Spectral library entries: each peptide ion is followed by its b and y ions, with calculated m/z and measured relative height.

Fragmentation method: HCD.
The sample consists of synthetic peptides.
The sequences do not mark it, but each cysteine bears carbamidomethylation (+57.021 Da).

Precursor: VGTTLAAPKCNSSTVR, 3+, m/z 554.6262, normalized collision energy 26
<pre>
	157.097,110 "b2"
	258.145,77 "b3"
	359.193,30 "b4"
	375.235,10 "y3"
	412.190,9 "y7²⁺"
	462.267,40 "y4"
	472.277,41 "b5"
	476.237,43 "y8²⁺"
	524.764,527 "y9²⁺"
	549.299,207 "y5"
	560.282,394 "y10²⁺"
	595.801,999 "y11²⁺"
	652.343,527 "y12²⁺"
	663.342,41 "y6"
	702.867,365 "y13²⁺"
	753.391,263 "y14²⁺"
	781.901,719 "y15²⁺"
	823.373,79 "y7"
	951.468,13 "y8"
	1048.520,76 "y9"
</pre>

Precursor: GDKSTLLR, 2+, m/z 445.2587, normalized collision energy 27
<pre>
	173.056,35 "b2"
	175.119,100 "y1"
	288.203,45 "y2"
	301.151,38 "b3"
	359.235,392 "y6²⁺"
	388.183,57 "b4"
	401.287,68 "y3"
	416.748,246 "y7²⁺"
	489.230,10 "b5"
	502.335,301 "y4"
	589.367,999 "y5"
	602.314,18 "b6"
	715.398,21 "b7"
	717.462,92 "y6"
</pre>

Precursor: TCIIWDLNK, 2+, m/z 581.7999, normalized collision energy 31
<pre>
	147.113,64 "y1"
	261.156,221 "y2"
	262.086,999 "b2"
	374.240,207 "y3"
	375.170,363 "b3"
	488.254,47 "b4"
	489.267,248 "y4"
	531.276,31 "y8²⁺"
	675.346,640 "y5"
	788.430,767 "y6"
	901.514,807 "y7"
	1061.545,41 "y8"
</pre>

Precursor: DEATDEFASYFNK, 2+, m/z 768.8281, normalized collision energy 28
<pre>
	147.113,352 "y1"
	245.077,999 "b2"
	261.156,261 "y2"
	316.114,409 "b3"
	408.224,321 "y3"
	417.162,203 "b4"
	571.287,226 "y4"
	658.320,367 "y5"
	661.231,114 "b6"
	729.357,485 "y6"
	876.425,536 "y7"
	1005.468,348 "y8"
	1120.495,530 "y9"
	1221.542,448 "y10"
	1292.579,292 "y11"
</pre>

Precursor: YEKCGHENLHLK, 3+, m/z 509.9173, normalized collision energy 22
<pre>
	147.113,210 "y1"
	260.197,162 "y2"
	293.113,386 "b2"
	377.216,20 "y6²⁺"
	388.163,204 "b6²⁺"
	397.256,35 "y3"
	421.208,10 "b3"
	445.746,24 "y7²⁺"
	452.685,158 "b7²⁺"
	474.257,67 "y8²⁺"
	554.272,214 "y9²⁺"
	566.248,32 "b9²⁺"
	581.239,19 "b4"
	618.319,999 "y10²⁺"
	624.383,85 "y5"
	634.777,275 "b10²⁺"
	682.841,274 "y11²⁺"
	691.320,315 "b11²⁺"
	753.425,116 "y6"
	775.319,21 "b6"
	947.506,5 "y8"
</pre>

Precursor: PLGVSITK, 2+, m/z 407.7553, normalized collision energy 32
<pre>
	147.113,195 "y1"
	211.144,230 "b2"
	248.160,468 "y2"
	268.166,140 "b3"
	361.245,107 "y3"
	367.234,83 "b4"
	448.277,232 "y4"
	454.266,94 "b5"
	547.345,62 "y5"
	567.350,10 "b6"
	604.366,999 "y6"
	717.451,628 "y7"
</pre>

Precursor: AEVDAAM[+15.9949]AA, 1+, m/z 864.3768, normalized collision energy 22
<pre>
	308.127,287 "y3"
	379.165,254 "y4"
	450.202,113 "y5"
	486.219,144 "b5"
	557.257,481 "b6"
	565.229,144 "y6"
	664.297,143 "y7"
	704.292,776 "b7"
	775.329,999 "b8"
</pre>

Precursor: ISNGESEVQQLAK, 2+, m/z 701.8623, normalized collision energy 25
<pre>
	147.113,188 "y1"
	201.123,241 "b2"
	218.150,329 "y2"
	315.166,71 "b3"
	331.234,184 "y3"
	372.188,93 "b4"
	451.751,11 "y8²⁺"
	459.293,233 "y4"
	501.230,172 "b5"
	516.272,9 "y9²⁺"
	544.783,33 "y10²⁺"
	587.351,417 "y5"
	588.262,36 "b6"
	601.804,353 "y11²⁺"
	645.320,311 "y12²⁺"
	686.420,396 "y6"
	717.305,53 "b7"
	815.462,264 "y7"
	816.373,58 "b8"
	902.494,999 "y8"
	944.432,42 "b9"
	1031.537,221 "y9"
	1072.491,57 "b10"
	1088.558,468 "y10"
	1185.575,109 "b11"
	1202.601,286 "y11"
	1256.612,38 "b12"
	1289.633,249 "y12"
</pre>

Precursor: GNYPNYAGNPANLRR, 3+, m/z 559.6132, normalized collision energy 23
<pre>
	172.072,113 "b2"
	175.119,2 "y1"
	335.135,83 "b3"
	363.722,3 "y6²⁺"
	420.744,2 "y7²⁺"
	432.188,3 "b4"
	449.254,34 "y8²⁺"
	484.773,66 "y9²⁺"
	546.231,2 "b5"
	566.305,42 "y10²⁺"
	623.326,98 "y11²⁺"
	671.852,999 "y12²⁺"
	709.294,3 "b6"
	753.384,107 "y13²⁺"
	780.331,1 "b7"
	810.406,1 "y14²⁺"
</pre>

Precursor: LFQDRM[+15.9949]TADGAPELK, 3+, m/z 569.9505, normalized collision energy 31
<pre>
	147.113,129 "y1"
	243.650,9 "y4²⁺"
	260.197,272 "y2"
	261.160,194 "b2"
	389.218,19 "b3"
	404.195,9 "b6²⁺"
	454.718,29 "b7²⁺"
	486.292,360 "y4"
	547.750,7 "b9²⁺"
	557.329,29 "y5"
	576.261,23 "b10²⁺"
	602.803,98 "y11²⁺"
	614.351,315 "y6"
	660.306,230 "b12²⁺"
	660.317,230 "y12²⁺"
	724.346,999 "y13²⁺"
	729.378,385 "y7"
	797.880,519 "y14²⁺"
	800.415,90 "y8"
	807.382,9 "b6"
	901.463,24 "y9"
	908.429,10 "b7"
	1222.552,26 "b11"
</pre>

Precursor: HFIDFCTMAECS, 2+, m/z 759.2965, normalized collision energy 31
<pre>
	106.050,36 "y1"
	266.081,999 "y2"
	285.135,235 "b2"
	395.123,97 "y3"
	398.219,132 "b3"
	410.676,26 "b6²⁺"
	461.200,116 "b7²⁺"
	466.160,43 "y4"
	513.246,240 "b4"
	526.720,37 "b8²⁺"
	597.201,24 "y5"
	660.314,220 "b5"
	820.345,212 "b6"
	921.392,541 "b7"
	1052.433,374 "b8"
	1123.470,446 "b9"
	1252.513,448 "b10"
</pre>

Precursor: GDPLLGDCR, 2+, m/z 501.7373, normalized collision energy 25
<pre>
	173.056,28 "b2"
	175.119,8 "y1"
	270.108,76 "b3"
	335.150,100 "y2"
	383.193,88 "b4"
	415.713,999 "y7²⁺"
	450.177,20 "y3"
	473.227,6 "y8²⁺"
	496.277,196 "b5"
	507.198,401 "y4"
	620.282,315 "y5"
	733.366,68 "y6"
	830.419,68 "y7"
</pre>